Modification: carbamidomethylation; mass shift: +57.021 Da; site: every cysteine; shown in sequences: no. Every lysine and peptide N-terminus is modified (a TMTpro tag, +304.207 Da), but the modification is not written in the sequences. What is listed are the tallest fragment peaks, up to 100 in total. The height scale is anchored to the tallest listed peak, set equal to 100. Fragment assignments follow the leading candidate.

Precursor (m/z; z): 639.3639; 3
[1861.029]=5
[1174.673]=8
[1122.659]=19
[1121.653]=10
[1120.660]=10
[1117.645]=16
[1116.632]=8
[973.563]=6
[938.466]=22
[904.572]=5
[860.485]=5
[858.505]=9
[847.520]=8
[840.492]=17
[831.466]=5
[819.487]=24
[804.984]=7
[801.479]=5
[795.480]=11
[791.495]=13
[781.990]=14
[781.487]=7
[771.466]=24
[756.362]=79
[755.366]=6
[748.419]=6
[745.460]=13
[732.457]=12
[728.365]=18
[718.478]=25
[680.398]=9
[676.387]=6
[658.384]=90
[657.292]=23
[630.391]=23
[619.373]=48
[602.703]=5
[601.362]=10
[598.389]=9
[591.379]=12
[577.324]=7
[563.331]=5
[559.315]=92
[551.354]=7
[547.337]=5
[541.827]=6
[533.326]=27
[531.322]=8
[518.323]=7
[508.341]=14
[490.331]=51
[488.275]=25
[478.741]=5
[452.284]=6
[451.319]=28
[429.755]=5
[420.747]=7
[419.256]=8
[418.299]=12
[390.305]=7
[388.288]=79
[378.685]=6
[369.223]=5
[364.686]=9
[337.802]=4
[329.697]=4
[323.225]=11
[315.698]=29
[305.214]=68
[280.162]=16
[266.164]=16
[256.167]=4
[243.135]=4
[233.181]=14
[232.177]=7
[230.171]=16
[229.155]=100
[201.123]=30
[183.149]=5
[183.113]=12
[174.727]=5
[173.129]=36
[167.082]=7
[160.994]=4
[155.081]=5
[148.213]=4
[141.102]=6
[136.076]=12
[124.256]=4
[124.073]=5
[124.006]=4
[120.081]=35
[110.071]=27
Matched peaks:
y2 +PL	229.16
y4 +GK	718.48
y5 +E	847.52
b2 +GG	419.26
b4 +S(ph)A	657.29
b5 +V	756.36
b3-H3PO4	488.28
b4-H3PO4	559.32
b5-H3PO4	658.38
b6-H3PO4	771.47
b7-H3PO4	858.51
b7-H2O	938.47
b11-H3PO4^2+	795.48
a5	728.37
int EGK-H2O	601.36
int EGK	619.37
int LEGK	732.46
intact tag	305.21
First choice: GGS(ph)AVISLEGKPL
Confidence: very high, 99%
PTMs: phosphorylation on S3; Elemental formula: C70[13C]14H145N16[15N]4O27P; Monoisotopic mass: 1915.0677 Da; Intensity explained: 43%; Backbone bonds with an ion: 6 of 12; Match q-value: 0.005; From protein: Cofilin-1 (CFL1, P23528); Position in protein: 154-166; Termini: one end was not made by the enzyme; Stretches of unproven order: G1-G2, S3-A4, I6-L8, G10-K11, P12-L13

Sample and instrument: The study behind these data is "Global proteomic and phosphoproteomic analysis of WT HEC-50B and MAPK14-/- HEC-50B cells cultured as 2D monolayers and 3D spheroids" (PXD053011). Sample from Homo sapiens. Recorded for this sample: strain: HEC-50B; material: cells; time: 12 days culture; extract: phosphopeptides (Fe-NTA enrichment); mixed conditions: wild type and MAPK14 knockout, 2D monolayer and 3D spheroid; fraction: 2. Protease used: trypsin. Instrument: Orbitrap Exploris 480, HCD.